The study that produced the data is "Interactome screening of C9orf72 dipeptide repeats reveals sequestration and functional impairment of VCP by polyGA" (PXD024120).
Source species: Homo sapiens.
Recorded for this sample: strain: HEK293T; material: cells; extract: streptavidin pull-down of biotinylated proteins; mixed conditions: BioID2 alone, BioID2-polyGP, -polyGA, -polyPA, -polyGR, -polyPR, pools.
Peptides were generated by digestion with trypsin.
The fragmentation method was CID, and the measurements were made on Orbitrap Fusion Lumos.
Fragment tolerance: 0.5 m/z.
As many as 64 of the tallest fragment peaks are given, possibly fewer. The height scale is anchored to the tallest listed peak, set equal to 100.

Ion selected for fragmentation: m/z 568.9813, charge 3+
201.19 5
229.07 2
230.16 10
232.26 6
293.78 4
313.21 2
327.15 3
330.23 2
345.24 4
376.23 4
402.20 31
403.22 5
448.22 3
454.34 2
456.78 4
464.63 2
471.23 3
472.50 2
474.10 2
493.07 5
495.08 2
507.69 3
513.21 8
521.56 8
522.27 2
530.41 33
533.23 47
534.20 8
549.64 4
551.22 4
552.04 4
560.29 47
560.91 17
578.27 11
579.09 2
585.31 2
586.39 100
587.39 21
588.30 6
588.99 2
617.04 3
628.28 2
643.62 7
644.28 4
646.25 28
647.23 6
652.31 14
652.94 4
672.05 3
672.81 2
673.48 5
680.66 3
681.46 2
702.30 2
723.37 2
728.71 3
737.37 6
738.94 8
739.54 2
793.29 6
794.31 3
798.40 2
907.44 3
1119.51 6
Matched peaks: y2 +GR (232.26), y3 +I (345.24), y4 +G (402.20), y5 +M (533.23), y6 +L (646.25), y7 +F (793.29), y8 +N (907.44), y10 +PD (1119.51), y10++ (560.29), y11++ +K[TMT6plex] (738.94), b2 +DI (229.07), b3 +K[TMT6plex] (586.39), b5 +PD (798.40), b6++ +N (456.78), b7++ +F (530.41), b9++ +LM (652.31), b11++ +GI (737.37), y3-H2O (327.15), b8-NH3++ or b8-H2O++ (578.27), y4 isotope (403.22), y5 isotope (534.20), b3 isotope (587.39), y6 isotope (647.23), y7 isotope (794.31)
Proposed sequence: DIK[TMT6plex]PDNFLMGIGR
Reliability: 99%
Modifications: a TMT 6/10/11-plex tag on K3
Formula: C73[13C]4H126N19[15N]O21S
Precursor mass error: -0.6 ppm
Matched intensity: 72%
Cleavages seen: 9 of 12
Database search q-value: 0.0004
Order taken from the database: D1-I2, P4-D5, G12-R13